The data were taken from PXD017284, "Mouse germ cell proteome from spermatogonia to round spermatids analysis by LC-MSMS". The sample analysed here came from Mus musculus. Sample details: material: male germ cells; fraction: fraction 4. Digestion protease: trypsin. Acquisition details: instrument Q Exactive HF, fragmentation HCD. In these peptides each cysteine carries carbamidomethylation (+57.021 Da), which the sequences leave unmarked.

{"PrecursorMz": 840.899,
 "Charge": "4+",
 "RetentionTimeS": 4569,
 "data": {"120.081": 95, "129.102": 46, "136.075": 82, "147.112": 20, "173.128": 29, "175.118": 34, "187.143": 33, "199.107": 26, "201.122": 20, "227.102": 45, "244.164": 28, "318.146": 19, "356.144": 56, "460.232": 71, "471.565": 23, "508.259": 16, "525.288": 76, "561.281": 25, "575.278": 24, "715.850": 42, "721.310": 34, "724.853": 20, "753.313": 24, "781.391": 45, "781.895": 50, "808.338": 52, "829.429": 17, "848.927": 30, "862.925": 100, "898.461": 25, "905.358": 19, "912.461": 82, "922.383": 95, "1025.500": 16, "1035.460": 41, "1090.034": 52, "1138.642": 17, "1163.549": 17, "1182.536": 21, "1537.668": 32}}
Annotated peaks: y(1) +R 175.12; y(4) +PGM 460.23; y(5) +T 561.28; y(6) +C 721.31; y(7) +S 808.34; y(8) +N 922.38; y(9) +L 1035.46; y(10) +F 1182.54; y(13) +PEE 1537.67; b(4) 525.29; b(9)^2+ 575.28; b(12)^2+ +PTT 724.85; b(13)^2+ +L 781.39; b(14)^2+ +Y 862.93; b(15)^2+ +V 912.46; b(17)^2+ +PE 1025.50; b(18)^2+ +E 1090.03; b(19)^2+ +F 1163.55; y(8)-17 905.36; b(4)-17 508.26; b(12)-18^2+ 715.85; int. PT 199.11; int. PE 227.10; int. PEE 356.14; imm. F 120.08; imm. Y 136.08; b(13)^2+ iso1 781.90
First choice: RRPDHPEFNPTTLYVPEEFLNSCTPGMR 0.99
Mods: only the fixed ones; Chemical formula: C147H222N42O45S2; Share of listed intensity explained: 79%; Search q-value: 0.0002; From protein: DNA mismatch repair protein Msh6 (Msh6, P54276); Organism: Mus musculus; Order not shown by the fragments: R1-D4, H5-N9, P10-T12, P16-E17, P25-M27